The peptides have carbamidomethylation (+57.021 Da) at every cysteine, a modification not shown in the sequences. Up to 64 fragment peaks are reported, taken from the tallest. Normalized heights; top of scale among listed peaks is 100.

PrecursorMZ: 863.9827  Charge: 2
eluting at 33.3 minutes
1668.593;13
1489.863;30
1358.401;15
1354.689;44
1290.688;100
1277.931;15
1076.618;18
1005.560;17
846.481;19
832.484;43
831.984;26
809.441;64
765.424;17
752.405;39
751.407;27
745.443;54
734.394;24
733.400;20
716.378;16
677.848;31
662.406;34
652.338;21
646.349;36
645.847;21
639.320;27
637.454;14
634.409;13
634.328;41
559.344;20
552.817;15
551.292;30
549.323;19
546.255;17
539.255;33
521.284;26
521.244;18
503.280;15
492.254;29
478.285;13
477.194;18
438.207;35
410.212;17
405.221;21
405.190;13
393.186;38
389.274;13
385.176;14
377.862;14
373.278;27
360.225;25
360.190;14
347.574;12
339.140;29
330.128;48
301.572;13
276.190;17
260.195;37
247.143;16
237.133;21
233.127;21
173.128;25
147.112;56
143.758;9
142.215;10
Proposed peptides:
  ARHLALM(+15.99)PYVADLLK, probability 95%
Modified residues: oxidation on M7
Theoretical neutral mass: 1725.9600 Da
Matched intensity: 41%
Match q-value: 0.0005
Organism: Flavobacterium johnsoniae
Measured neutral mass: 1725.951 Da
Order taken from the database: A1-L4, P8-V10, A11-D12
What each peak is:
1668.593;13 ?
1489.863;30 ?
1358.401;15 ?
1354.689;44 b12
1290.688;100 b12-CH4SO
1277.931;15 ?
1076.618;18 ?
1005.560;17 b9-CH4SO
846.481;19 ?
832.484;43 precursor-CH4SO 2+ isotope
831.984;26 precursor-CH4SO 2+
809.441;64 b7
765.424;17 ?
752.405;39 ?
751.407;27 ?
745.443;54 b7-CH4SO
734.394;24 b13 2+
733.400;20 ?
716.378;16 ?
677.848;31 b12 2+
662.406;34 b6
652.338;21 ?
646.349;36 ?
645.847;21 ?
639.320;27 ?
637.454;14 ?
634.409;13 a6
634.328;41 ?
559.344;20 y5
552.817;15 ?
551.292;30 ?
549.323;19 b5
546.255;17 internal-PYVAD
539.255;33 ?
521.284;26 ?
521.244;18 ?
503.280;15 ?
492.254;29 ?
478.285;13 b4
477.194;18 ?
438.207;35 ?
410.212;17 ?
405.221;21 b7 2+
405.190;13 ?
393.186;38 ?
389.274;13 ?
385.176;14 ?
377.862;14 ?
373.278;27 y3
360.225;25 ?
360.190;14 internal-PYV
347.574;12 ?
339.140;29 ?
330.128;48 ?
301.572;13 ?
276.190;17 ?
260.195;37 y2
247.143;16 ?
237.133;21 ?
233.127;21 ?
173.128;25 ?
147.112;56 y1
143.758;9 ?
142.215;10 ?

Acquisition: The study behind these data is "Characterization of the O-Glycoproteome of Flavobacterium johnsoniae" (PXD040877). Species sampled: Flavobacterium johnsoniae UW101. Experimental condition: strain: UW101; material: soluble fraction; extract: SDS-PAGE gel bands, trypsin digest. Digestion of the proteins employed trypsin. Run on Orbitrap Fusion Lumos.